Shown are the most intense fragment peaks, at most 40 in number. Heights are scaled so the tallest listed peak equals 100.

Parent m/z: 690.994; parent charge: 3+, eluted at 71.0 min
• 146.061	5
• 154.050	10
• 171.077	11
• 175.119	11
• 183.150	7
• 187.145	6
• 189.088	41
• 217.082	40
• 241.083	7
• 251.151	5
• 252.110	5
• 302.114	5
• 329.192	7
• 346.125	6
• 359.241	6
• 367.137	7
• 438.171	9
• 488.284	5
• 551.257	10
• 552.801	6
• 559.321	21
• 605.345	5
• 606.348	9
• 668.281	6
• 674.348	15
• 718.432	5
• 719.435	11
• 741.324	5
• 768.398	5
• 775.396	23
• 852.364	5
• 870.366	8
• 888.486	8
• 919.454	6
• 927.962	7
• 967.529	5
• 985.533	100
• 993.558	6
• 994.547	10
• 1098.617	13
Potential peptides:
1) SEEW[Trp->Kynurenin]ADNHLPLTDAELAR: 90%
Elemental formula: C88H135N25O33; Matched intensity: 69%; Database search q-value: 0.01; Protein's organism: Homo sapiens; Neutral mass: 2069.960 Da
Fragment assignments: 985.533 [y_9] | 189.088 [a_2] | 217.082 [b_2] | 775.396 [y_7] | 559.321 [y_5] | 674.348 [y_6] | 1098.617 [y_10] | 175.119 [y_1] | 438.171 [int. ADNH] | 888.486 [y_8] | 367.137 [int. DNH] | 927.962 [y_16 2+] | 359.241 [y_3] | 346.125 [b_3] | 768.398 [y_14 2+] | 251.151 [int. HL] | 252.110 [int. NH] | 488.284 [y_4] | 967.529 [y_9-H2O]

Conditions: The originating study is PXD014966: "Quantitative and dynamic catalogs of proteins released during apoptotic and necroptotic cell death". Sample source (organism): Homo sapiens. Sample details: time: 7 h; method: label-free. Protease for the digest: trypsin. Fragmentation used: HCD.